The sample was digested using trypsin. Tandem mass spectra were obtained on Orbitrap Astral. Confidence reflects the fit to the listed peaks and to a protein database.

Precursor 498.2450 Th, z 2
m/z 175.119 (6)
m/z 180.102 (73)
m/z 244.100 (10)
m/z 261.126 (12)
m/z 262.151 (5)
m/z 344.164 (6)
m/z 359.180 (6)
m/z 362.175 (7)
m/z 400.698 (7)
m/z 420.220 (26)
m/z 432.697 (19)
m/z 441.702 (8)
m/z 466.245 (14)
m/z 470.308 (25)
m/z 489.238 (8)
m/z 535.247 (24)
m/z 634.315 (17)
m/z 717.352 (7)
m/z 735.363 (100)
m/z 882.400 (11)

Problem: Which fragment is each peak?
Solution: 175.12 (y_1), 262.15 (y_2), 420.22 (y_4), 535.25 (y_5), 634.32 (y_6), 735.36 (y_7), 882.40 (y_8), 441.70 (y_8^2+), 261.13 (b_2), 362.18 (b_3), 717.35 (y_7-H2O), 359.18 (y_7-H2O^2+), 432.70 (y_8-H2O^2+), 344.16 (b_3-H2O), 466.25 (p-CH4SO^2+), 489.24 (p-H2O^2+)

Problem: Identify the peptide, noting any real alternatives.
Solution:
- IM[Oxidation]TVDGTSR (0.99)

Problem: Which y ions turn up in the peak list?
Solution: y1, y2, y4, y5, y6, y7 and y8.

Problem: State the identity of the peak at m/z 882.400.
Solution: Peak at m/z 882.400, assigned y_8: the last 8 residues (MTVDGTSR), charge 1+.

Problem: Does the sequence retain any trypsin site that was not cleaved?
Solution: No, none.